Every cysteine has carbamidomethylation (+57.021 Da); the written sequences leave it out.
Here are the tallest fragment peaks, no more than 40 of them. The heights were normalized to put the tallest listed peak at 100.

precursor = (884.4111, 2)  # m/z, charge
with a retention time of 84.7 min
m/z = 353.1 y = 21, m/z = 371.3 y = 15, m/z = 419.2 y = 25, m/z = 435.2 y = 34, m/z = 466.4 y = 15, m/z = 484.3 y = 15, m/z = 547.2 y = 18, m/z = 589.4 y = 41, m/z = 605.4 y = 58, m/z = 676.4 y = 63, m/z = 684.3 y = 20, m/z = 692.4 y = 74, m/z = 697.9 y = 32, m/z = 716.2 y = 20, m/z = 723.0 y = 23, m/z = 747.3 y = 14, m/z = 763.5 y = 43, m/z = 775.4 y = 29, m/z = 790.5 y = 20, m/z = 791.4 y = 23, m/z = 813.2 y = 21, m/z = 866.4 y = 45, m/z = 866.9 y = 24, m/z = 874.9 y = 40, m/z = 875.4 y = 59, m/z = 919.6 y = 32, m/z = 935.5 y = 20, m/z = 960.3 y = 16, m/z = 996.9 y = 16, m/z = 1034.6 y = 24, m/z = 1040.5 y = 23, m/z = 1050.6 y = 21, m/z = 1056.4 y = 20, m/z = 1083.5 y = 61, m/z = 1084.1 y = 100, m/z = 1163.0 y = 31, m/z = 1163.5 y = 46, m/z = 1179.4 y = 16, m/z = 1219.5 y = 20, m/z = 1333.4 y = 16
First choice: EIMTNEDGSVSGLLM[+15.9949]R (55%) / EIM[+15.9949]TNEDGSVSGLLMR (45%)
Source protein: Amine oxidase (AB1Y20_001059, A0AB34KAK0)
Interpreted peaks under the best match:
435.2,y3
589.4,b5
605.4,y5
692.4,y6
697.9,y13++
763.5,y14++
791.4,y7
875.4,p-H2O++
935.5,y9
960.3,b9-NH3
1050.6,y10
1163.5,b11
1179.4,y11
1333.4,b13

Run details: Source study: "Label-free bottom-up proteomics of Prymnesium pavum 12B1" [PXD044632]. The sample is from Prymnesium parvum. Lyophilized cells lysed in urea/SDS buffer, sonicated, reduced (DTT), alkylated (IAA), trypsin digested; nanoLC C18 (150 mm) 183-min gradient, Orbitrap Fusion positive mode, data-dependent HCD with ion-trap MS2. Sample conditions: strain: 12B1; material: lyophilized cell pellet; extract: tryptic peptides (urea/SDS lysate). Proteolysis: trypsin. Instrument used: Orbitrap Fusion. Fragmentation used: CID. MS2 resolution: low (0.5 m/z tolerance).